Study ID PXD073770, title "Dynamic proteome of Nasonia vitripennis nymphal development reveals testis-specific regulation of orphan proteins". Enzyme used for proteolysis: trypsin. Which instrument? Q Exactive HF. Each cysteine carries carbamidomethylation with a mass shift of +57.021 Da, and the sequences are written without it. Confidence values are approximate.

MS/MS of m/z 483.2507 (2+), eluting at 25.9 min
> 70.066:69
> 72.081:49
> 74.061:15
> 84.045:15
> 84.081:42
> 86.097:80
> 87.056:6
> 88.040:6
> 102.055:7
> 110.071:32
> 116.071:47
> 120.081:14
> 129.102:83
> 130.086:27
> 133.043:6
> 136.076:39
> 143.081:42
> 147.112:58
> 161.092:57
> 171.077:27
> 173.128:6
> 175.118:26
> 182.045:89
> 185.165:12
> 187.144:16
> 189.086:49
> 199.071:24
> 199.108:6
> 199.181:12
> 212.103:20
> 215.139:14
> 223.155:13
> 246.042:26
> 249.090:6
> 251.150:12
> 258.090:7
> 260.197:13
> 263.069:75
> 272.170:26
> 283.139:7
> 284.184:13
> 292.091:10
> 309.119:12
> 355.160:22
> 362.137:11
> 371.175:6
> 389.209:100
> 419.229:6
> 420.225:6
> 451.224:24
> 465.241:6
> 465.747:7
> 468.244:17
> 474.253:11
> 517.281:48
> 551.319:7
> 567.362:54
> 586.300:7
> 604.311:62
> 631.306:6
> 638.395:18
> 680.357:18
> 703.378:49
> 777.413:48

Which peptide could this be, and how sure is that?
STPEQLYK
ID confidence: 98%

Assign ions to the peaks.
imm(P) (70.066) | imm(T) (74.061) | imm(E-H2O) (84.045) | imm(K-NH3) (84.081) | imm(L/I) (86.097) | imm(E) (102.055) | y1-H2O (129.102) | y1-NH3 (130.086) | imm(Y) (136.076) | y1 (147.112) | a2 (161.092) | b2-H2O (171.077) | b2 (189.086) | internal PEQ (355.160) | y6 2+ (389.209) | internal PEQL (468.244) | y4 (551.319) | internal PEQLY (631.306) | y5 (680.357) | y6 (777.413)
Probably mixed in: DM(ox)VSPCIK/2 at m/z 483.23, with y2 (260.197) | b2 (263.069) | b3 (362.137) | y3 (420.225) | y4 (517.281) | y5 (604.311) | y6 (703.378)